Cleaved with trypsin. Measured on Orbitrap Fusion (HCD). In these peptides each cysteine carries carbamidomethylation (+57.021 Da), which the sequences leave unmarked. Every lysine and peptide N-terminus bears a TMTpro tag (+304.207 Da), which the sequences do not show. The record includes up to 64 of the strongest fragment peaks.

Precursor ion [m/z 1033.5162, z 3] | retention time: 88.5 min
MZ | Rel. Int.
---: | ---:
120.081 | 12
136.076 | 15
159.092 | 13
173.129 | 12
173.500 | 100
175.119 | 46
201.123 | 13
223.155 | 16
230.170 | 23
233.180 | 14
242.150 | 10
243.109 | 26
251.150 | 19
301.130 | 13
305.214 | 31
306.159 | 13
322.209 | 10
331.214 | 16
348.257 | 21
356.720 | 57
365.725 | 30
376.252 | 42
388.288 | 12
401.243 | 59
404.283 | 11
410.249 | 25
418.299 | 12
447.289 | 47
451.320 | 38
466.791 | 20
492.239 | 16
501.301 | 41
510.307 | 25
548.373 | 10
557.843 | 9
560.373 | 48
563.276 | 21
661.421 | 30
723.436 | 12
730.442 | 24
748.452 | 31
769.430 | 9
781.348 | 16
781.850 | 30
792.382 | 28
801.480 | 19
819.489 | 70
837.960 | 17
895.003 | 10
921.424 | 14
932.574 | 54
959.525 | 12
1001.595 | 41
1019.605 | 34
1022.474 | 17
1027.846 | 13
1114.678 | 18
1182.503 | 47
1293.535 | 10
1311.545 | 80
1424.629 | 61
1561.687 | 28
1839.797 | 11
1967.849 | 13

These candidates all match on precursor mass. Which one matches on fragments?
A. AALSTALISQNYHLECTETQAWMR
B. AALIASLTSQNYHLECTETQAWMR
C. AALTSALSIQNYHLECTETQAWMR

(C)
Ion types: b and y; matched: 19 for A, 16 for B and 21 for C.

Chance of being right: 99%
Assignments: immonium Y (136.076) | immonium W (159.092) | internal LS-CO (173.129) | y1 (175.119) | internal LS (201.123) | internal HL-CO (223.155) | internal IQ (242.150) | internal QN (243.109) | internal HL (251.150) | internal YH (301.130) | cleaved tag (305.214) | y2 (306.159) | a1 (348.257) | b1 (376.252) | b2 (447.289) | y3 (492.239) | b3 (560.373) | y4 (563.276) | b4 (661.421) | b5-H2O (730.442) | b5 (748.452) | y12^2+ (781.348) | y12^2+ M+1 (781.850) | y6 (792.382) | b6-H2O (801.480) | b6 (819.489) | b13^2+ (837.960) | y7 (921.424) | b7 (932.574) | b8-H2O (1001.595) | b8 (1019.605) | y8 (1022.474) | precursor-NH3^3+ (1027.846) | b9-H2O (1114.678) | y9 (1182.503) | y10-H2O (1293.535) | y10 (1311.545) | y11 (1424.629) | y12 (1561.687)